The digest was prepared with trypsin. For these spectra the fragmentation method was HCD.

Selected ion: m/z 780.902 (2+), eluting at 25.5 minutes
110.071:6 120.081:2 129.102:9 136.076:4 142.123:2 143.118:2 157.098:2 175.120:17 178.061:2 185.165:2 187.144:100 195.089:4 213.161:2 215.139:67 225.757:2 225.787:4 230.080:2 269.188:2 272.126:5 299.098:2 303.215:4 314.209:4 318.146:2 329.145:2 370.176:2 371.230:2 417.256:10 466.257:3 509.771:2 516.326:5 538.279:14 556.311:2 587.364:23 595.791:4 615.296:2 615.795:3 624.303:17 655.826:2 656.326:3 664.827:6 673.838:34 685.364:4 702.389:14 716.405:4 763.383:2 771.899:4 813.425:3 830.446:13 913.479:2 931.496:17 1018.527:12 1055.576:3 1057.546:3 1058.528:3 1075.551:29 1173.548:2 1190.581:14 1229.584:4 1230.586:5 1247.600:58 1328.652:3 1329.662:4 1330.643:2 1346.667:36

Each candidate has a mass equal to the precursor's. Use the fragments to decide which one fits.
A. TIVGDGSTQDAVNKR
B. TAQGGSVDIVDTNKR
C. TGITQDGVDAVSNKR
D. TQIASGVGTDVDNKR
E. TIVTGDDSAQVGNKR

A, that is, TIVGDGSTQDAVNKR.

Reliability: high, 99%
Peak labels: 129.102 is internal VG-CO, 157.098 is internal VG, 175.120 is y(1), 185.165 is internal IV-CO, 187.144 is a(2), 213.161 is internal IV, 215.139 is b(2), 272.126 is internal VGD, 303.215 is y(2), 314.209 is b(3), 329.145 is internal VGDG, 371.230 is b(4), 417.256 is y(3), 466.257 is y(8)^2+, 509.771 is y(9)^2+, 516.326 is y(4), 538.279 is y(10)^2+, 587.364 is y(5), 595.791 is y(11)^2+, 615.296 is y(12)-H2O^2+, 615.795 is y(12)-NH3^2+, 624.303 is y(12)^2+, 664.827 is y(13)-H2O^2+, 673.838 is y(13)^2+, 685.364 is y(6)-NH3, 702.389 is y(6), 771.899 is p-H2O^2+, 813.425 is y(7)-NH3, 830.446 is y(7), 913.479 is y(8)-H2O, 931.496 is y(8), 1018.527 is y(9), 1057.546 is y(10)-H2O, 1058.528 is y(10)-NH3, 1075.551 is y(10), 1173.548 is y(11)-NH3, 1190.581 is y(11), 1229.584 is y(12)-H2O, 1230.586 is y(12)-NH3, 1247.600 is y(12), 1328.652 is y(13)-H2O, 1329.662 is y(13)-H2O 13C, 1346.667 is y(13)